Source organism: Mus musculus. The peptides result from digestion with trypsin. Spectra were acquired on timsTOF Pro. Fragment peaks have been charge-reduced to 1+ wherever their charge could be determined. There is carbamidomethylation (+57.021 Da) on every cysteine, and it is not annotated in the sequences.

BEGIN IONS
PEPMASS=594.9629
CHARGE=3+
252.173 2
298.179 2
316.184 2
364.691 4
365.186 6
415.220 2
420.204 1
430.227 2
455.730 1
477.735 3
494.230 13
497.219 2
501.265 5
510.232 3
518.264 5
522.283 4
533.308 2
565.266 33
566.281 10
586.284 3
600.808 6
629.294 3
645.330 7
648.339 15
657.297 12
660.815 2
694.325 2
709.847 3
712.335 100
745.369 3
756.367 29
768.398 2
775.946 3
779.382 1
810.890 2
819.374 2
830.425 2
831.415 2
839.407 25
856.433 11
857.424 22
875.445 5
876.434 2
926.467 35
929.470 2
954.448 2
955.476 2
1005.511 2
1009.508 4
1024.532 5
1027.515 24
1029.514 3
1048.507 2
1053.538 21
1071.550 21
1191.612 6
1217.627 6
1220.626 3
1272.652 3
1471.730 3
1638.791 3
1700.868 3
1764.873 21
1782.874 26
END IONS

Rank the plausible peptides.
  GIHDSFVTK[hydroxyisobutyryl]FAEAM[Oxidation]K (confidence 0.90)

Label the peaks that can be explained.
365.186  y(3)
494.230  y(4)
565.266  y(5)
712.335  y(6)
926.467  y(7)
1027.515  y(8)
510.232  b(5)
657.297  b(6)
756.367  b(7)
857.424  b(8)
1071.550  b(9)
645.330  b(11)(2+)
709.847  b(12)(2+)
745.369  b(13)(2+)
430.227  y(4)-CH4SO
501.265  y(5)-CH4SO
648.339  y(6)-CH4SO
694.325  y(6)-H2O
1009.508  y(8)-H2O
839.407  b(8)-H2O
420.204  b(8)-H2O(2+)
1053.538  b(9)-H2O
600.808  b(10)-H2O(2+)
1471.730  b(13)-H2O
1782.874  p

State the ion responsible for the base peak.
The ion at m/z 712.335 is y(6), corresponding to the last 6 residues (FAEAMK), charge 1+.